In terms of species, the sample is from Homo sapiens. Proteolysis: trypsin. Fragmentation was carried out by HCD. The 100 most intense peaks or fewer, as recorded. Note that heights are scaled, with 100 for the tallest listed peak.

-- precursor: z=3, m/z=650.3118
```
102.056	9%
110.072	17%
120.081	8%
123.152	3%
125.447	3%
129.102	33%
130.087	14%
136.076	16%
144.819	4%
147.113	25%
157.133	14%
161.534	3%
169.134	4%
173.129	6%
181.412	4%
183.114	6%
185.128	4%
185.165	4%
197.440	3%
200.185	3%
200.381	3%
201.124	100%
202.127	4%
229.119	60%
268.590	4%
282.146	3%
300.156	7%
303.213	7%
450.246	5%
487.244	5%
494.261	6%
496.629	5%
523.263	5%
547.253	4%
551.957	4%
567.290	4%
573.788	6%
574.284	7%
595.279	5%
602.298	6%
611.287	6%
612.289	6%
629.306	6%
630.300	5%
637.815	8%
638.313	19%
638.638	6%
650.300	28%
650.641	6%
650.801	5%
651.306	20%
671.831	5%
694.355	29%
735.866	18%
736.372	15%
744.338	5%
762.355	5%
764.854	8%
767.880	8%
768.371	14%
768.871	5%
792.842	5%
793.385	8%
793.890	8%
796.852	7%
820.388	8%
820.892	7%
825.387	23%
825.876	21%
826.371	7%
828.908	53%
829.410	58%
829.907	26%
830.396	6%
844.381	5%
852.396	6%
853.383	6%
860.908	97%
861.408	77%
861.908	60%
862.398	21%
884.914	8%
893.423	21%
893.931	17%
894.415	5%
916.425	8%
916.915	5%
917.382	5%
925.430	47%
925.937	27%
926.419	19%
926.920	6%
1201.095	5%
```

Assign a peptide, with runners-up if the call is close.
VEADM[Oxidation]IQQREEWDRK
Chance of being right: 99%

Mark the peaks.
201.12 → a2
860.91 → y13++
861.41 → y13++ 13C
861.91 → y13++ 13C2
229.12 → b2
829.41 → y13-CH4SO++ 13C
828.91 → y13-CH4SO++
925.43 → y14++
129.10 → y1-H2O
694.36 → y10++
925.94 → y14++ 13C
829.91 → y13-CH4SO++ 13C2
147.11 → y1
825.39 → y12++
862.40 → y6
130.09 → y1-NH3
102.06 → immonium E
767.88 → y11++
637.82 → y9++
793.39 → y12-CH4SO++
793.89 → y12-CH4SO++ 13C
916.43 → y14-H2O++
303.21 → y2
574.28 → y8++ 13C
300.16 → b3
852.40 → y13-NH3++
573.79 → y8++
629.31 → y9-NH3++
916.92 → y14-NH3++
202.13 → a2 13C
282.15 → b3-H2O

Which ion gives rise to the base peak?
The signal at m/z 201.124 corresponds to a2, namely the first 2 residues (VE), charge 1+, minus CO.

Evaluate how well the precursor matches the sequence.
+1.4 ppm, based on a calculated m/z of 650.3109.

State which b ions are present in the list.
b2 and b3.

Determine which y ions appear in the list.
y1, y2, y6, y8, y9, y10, y11, y12, y13 and y14.